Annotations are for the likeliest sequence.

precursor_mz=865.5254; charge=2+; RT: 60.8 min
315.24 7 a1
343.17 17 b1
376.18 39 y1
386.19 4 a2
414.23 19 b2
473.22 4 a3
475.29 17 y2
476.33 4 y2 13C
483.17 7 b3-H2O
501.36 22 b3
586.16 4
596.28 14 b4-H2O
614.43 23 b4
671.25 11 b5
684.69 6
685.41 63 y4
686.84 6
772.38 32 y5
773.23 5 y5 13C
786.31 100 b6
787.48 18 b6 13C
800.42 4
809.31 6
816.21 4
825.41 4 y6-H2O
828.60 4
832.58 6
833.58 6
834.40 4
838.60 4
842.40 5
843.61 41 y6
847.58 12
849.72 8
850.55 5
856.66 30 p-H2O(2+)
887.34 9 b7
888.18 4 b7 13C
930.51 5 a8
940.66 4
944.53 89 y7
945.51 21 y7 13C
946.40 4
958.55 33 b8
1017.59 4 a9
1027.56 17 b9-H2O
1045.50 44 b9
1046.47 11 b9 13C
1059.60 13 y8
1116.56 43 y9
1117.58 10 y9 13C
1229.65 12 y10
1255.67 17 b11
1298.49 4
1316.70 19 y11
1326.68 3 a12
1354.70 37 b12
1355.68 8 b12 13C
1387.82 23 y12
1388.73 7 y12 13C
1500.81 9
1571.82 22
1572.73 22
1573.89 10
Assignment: (+229.16)-LASLGDTASPLVK(+229.16) [0.99]
Calculated monoisotopic mass: 1729.0391 Da
Matched intensity: 85%
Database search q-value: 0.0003
Protein's organism: Homo sapiens
Neutral mass: 1729.036 Da
Residues the ladder does not order: P10-L11

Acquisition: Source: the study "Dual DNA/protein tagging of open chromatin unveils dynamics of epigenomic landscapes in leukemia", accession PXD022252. The sample originates from Homo sapiens. The sample: material: nuclear lysate; extract: streptavidin enrichment of biotin-tagged chromatin proteins. Digest: trypsin. Run on LTQ Orbitrap, fragmented with CID. The fragment scans are low resolution (about ±0.5 m/z).